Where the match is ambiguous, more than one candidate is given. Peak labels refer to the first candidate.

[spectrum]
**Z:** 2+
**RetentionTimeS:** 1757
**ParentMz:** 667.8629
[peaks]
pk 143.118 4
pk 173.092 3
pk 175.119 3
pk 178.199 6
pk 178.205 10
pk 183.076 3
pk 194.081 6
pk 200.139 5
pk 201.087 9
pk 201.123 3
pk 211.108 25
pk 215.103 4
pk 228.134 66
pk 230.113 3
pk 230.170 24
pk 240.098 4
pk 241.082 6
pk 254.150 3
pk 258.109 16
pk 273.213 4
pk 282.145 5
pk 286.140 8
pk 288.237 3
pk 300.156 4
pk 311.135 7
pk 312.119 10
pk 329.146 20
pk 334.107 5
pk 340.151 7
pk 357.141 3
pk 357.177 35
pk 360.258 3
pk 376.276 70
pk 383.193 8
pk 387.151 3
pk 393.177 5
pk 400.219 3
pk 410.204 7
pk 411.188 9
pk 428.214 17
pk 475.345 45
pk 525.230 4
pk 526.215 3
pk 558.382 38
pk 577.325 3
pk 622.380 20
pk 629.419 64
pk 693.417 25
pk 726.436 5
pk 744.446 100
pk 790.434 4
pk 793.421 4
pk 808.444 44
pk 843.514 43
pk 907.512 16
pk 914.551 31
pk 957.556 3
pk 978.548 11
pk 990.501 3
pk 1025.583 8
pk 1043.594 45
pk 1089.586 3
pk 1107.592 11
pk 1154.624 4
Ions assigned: 173.092 (internal EA-CO), 183.076 (internal EA-H2O), 200.139 (a2), 201.087 (internal EA), 211.108 (b2-NH3), 215.103 (internal VD), 228.134 (b2), 230.113 (internal QE-CO), 230.170 (whole tag), 240.098 (internal QE-H2O), 258.109 (internal QE), 282.145 (internal EAV-H2O), 286.140 (internal AVD), 300.156 (internal EAV), 311.135 (internal QEA-H2O), 329.146 (internal QEA), 334.107 (internal DAM[Oxidation]), 340.151 (b3-NH3), 357.177 (b3), 376.276 (y1), 400.219 (a4), 410.204 (b4-H2O), 411.188 (b4-NH3), 428.214 (b4), 475.345 (y2), 558.382 (y3-CH4SO), 622.380 (y3), 629.419 (y4-CH4SO), 693.417 (y4), 744.446 (y5-CH4SO), 790.434 (y5-H2O), 808.444 (y5), 843.514 (y6-CH4SO), 907.512 (y6), 914.551 (y7-CH4SO), 978.548 (y7), 1043.594 (y8-CH4SO), 1089.586 (y8-H2O), 1107.592 (y8)
Top hit: VQEAVDAM[Oxidation]VK[TMT6plex] - confident, 99%
PTMs: oxidation on M8 and a TMT 6/10/11-plex tag on K10
Calculated monoisotopic mass: 1333.7114 Da
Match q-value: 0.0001
From protein: Protein FAM136A (Fam136a, Q9CR98)
Position in protein: 9-18
Protein's organism: Mus musculus
Residues the ladder does not order: V1-Q2

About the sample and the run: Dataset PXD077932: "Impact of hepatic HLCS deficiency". Sample origin: Mus musculus. Recorded for this sample: run type: fraction series; material: liver; genotype: Hlcs floxed; time: 24 h fasted; tmt mix: eGFP-injected control and iCre-injected Hlcs liver knockout; fraction: 5. Proteins were cut into peptides with trypsin. Recorded with HCD fragmentation (instrument: Orbitrap Fusion Lumos).